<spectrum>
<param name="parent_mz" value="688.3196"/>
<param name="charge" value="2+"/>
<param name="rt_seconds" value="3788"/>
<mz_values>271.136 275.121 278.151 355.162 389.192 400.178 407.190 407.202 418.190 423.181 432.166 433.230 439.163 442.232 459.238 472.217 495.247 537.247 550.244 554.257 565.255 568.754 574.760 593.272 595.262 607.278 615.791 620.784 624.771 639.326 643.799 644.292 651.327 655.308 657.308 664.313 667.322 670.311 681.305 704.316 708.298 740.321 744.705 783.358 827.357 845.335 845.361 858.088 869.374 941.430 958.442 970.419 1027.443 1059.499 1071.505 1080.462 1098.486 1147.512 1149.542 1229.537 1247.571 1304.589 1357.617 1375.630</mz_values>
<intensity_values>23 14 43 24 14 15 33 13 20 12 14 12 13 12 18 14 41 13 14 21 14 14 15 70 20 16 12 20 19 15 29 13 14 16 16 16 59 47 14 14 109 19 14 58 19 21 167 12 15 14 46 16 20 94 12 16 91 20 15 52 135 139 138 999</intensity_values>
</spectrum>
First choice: AGTSTLHDWEMK (confident)
Modified residues: none; Chemical formula: C59H90N16O20S; Monoisotopic mass: 1374.6238 Da; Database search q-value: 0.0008; Organism: Flavobacterium johnsoniae; Cleavage: one end was not made by the enzyme
Assignments:
278.151,y2
407.190,y3
593.272,y4
708.298,y5
845.361,y6
423.181,y6(2+)
958.442,y7
1059.499,y8
1247.571,y10
1304.589,y11
418.190,b5
783.358,b8
1098.486,b10
1229.537,b11
389.192,y3-H2O
827.357,y6-H2O
941.430,y7-NH3
565.255,y9-NH3(2+)
643.799,y11-H2O(2+)
644.292,y11-NH3(2+)
400.178,b5-H2O
1080.462,b10-H2O
1375.630,p

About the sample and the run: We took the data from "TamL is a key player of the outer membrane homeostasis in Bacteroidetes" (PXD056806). The sample was obtained from Flavobacterium johnsoniae. Conditions of this sample: medium: CYE medium. Protein cleavage by trypsin. MS instrument: timsTOF Pro.